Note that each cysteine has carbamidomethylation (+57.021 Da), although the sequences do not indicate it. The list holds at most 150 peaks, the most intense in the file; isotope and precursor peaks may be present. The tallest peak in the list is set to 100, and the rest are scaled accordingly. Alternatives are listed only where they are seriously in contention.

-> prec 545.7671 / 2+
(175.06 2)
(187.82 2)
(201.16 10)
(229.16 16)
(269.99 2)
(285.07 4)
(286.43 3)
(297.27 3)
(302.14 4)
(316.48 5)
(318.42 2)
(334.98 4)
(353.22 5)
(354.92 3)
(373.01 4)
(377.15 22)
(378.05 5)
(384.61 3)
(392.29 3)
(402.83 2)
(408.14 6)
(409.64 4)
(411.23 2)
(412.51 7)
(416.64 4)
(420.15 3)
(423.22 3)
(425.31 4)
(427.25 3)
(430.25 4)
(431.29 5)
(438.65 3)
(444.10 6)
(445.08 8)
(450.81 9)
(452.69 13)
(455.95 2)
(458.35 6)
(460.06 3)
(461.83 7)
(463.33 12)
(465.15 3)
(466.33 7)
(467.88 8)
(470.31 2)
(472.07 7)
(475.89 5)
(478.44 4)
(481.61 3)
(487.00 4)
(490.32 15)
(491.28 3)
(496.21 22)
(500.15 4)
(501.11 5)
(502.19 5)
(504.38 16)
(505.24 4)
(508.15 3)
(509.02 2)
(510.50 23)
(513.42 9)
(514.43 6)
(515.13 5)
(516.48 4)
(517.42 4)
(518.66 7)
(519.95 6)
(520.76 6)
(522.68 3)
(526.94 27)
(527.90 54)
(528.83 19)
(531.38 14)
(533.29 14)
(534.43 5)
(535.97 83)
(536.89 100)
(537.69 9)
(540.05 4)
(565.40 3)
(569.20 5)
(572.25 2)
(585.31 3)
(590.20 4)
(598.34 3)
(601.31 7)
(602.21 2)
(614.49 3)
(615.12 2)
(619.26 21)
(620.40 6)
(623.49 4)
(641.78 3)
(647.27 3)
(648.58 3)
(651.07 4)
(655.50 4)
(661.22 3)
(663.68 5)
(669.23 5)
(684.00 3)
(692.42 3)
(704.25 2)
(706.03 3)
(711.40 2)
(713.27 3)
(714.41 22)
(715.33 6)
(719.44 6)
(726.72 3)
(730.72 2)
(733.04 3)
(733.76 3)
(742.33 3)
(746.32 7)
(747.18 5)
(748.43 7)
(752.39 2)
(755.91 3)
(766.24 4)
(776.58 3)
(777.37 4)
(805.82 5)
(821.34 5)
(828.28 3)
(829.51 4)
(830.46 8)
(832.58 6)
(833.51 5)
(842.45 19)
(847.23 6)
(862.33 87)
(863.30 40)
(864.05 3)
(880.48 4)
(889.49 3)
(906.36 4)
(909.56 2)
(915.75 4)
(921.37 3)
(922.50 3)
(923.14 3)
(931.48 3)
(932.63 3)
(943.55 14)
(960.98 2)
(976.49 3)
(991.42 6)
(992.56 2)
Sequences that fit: {"VEGGEEIKTE": 0.99}
Mods: none | Molecular formula: C45H75N11O20 | Monoisotopic mass: 1089.5190 Da | Precursor error: +0.6 ppm | Intensity explained: 35% | Source protein: CS domain-containing protein (KP509_31G034300, A0A8T2QYS4) | Location: 168-177 | Protein's organism: Ceratopteris richardii | Neutral mass: 1089.520 Da | Stretches of unproven order: none
Interpreted peaks: 201.16 a2, 229.16 b2, 377.15 y3, 378.05 y3 13C, 490.32 y4, 491.28 y4 13C, 496.21 y9²⁺, 536.89 parent-H2O²⁺, 619.26 y5, 620.40 y5 13C, 714.41 b7, 715.33 b7 13C, 748.43 y6, 842.45 b8, 862.33 y8, 863.30 y8 13C, 943.55 b9

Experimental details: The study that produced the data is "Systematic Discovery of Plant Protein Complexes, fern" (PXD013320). Organism(s): Ceratopteris richardii. Cleavage enzyme: trypsin. Acquisition was done on Orbitrap Fusion. Expect fragment mass errors of up to 0.5 m/z.